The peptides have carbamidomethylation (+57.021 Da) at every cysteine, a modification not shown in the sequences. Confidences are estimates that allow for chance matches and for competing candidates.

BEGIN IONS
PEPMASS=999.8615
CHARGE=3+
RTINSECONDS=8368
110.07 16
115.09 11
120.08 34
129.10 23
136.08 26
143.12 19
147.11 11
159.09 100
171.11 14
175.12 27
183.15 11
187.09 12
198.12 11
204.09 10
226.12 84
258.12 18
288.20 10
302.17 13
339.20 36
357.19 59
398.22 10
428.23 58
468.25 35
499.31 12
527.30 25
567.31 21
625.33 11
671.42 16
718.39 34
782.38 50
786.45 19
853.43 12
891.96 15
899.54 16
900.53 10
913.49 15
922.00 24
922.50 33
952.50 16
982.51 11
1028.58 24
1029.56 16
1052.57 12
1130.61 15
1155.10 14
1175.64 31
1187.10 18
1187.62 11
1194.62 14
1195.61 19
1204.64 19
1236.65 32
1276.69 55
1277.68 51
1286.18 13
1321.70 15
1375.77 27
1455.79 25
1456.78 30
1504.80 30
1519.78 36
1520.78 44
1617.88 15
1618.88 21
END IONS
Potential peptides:
* GLWAVVNNAGVFHLPIDGELIPM(ox)SIYR | strong, 90%
Molecular formula: C139H213N35O37S
Theoretical neutral mass: 2996.5582 Da
Precursor mass error: +1.5 ppm
Intensity explained: 43%
Cleavages seen: 9 of 26
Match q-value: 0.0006
Protein match: Estradiol 17-beta-dehydrogenase 2 (Hsd17b2, P51658)
Residues: 161-187
Organism: Mus musculus
Precursor neutral mass: 2996.563 Da
Fragment assignments: Imm-H at 110.07, Imm-F at 120.08, Imm-Y at 136.08, a2 at 143.12, Imm-W at 159.09, b2 at 171.11, y1 at 175.12, b3 at 357.19, int. FHL at 398.22, b4 at 428.23, a5 at 499.31, b5 at 527.30, y6-CH4SO at 718.39, y6 at 782.38, b10 at 982.51, y10 at 1194.62, y10 M+1 at 1195.61, b25-H2O++ at 1321.70, y13-CH4SO at 1455.79, y13-CH4SO M+1 at 1456.78, y13 at 1519.78, y13 M+1 at 1520.78

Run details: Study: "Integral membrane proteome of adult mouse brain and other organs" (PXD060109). Derived from Mus musculus. Enzyme used for proteolysis: trypsin.